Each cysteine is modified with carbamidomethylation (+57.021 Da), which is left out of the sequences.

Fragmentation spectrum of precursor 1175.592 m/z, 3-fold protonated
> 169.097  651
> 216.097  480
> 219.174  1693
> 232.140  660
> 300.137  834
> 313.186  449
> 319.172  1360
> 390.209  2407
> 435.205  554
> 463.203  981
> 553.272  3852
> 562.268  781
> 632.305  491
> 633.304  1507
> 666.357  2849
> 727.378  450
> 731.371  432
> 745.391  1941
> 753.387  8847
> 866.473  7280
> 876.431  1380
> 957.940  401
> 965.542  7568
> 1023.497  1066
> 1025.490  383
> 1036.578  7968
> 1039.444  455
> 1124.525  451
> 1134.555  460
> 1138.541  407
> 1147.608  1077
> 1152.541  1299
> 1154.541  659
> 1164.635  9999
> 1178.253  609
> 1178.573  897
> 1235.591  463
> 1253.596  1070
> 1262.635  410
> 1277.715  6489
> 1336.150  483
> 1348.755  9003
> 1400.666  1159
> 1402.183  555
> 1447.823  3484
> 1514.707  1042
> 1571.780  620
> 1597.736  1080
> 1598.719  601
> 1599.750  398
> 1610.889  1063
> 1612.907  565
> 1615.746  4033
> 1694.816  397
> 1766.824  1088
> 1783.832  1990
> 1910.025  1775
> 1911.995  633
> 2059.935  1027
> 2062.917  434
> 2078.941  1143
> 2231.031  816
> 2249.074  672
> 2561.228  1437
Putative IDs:
1. EKMTQIM(ox)FETFNVPAMYVAIQAVLSLYASGR - high, 95%
PTMs: oxidation on M7
Cleavages seen: 17 of 30
Precursor neutral mass: 3523.754 Da
Order not shown by the fragments: E1-I6, M7-V13, P14-A15, G30-R31
Assigned peaks: 1164.635 (y11), 1348.755 (y13), 753.387 (y7), 1036.578 (y10), 965.542 (y9), 866.473 (y8), 1277.715 (y12), 1615.746 (b13), 553.272 (y5), 1447.823 (y14), 666.357 (y6), 390.209 (y4), 1783.832 (b15), 1910.025 (y18), 633.304 (int. PAMYVA), 319.172 (y3), 1766.824 (b15-NH3), 1597.736 (b13-H2O), 1147.608 (y11-NH3), 1610.889 (y15), 2059.935 (b17-H2O), 463.203 (int. PAMY), 300.137 (int. PAM), 2231.031 (b19-NH3), 562.268 (int. PAMYV), 232.140 (y2), 169.097 (int. PA), 1598.719 (b13-NH3), 216.097 (int. ASG), 1124.525 (b19(2+)), 313.186 (int. AIQ), 731.371 (b6), 957.940 (b16(2+))

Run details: Sample from Homo sapiens. Experimental condition: material: kidney glomeruli (laser-microdissected, FFPE biopsy); clinical group: membranous nephropathy. Digest: trypsin. MS used: Q Exactive.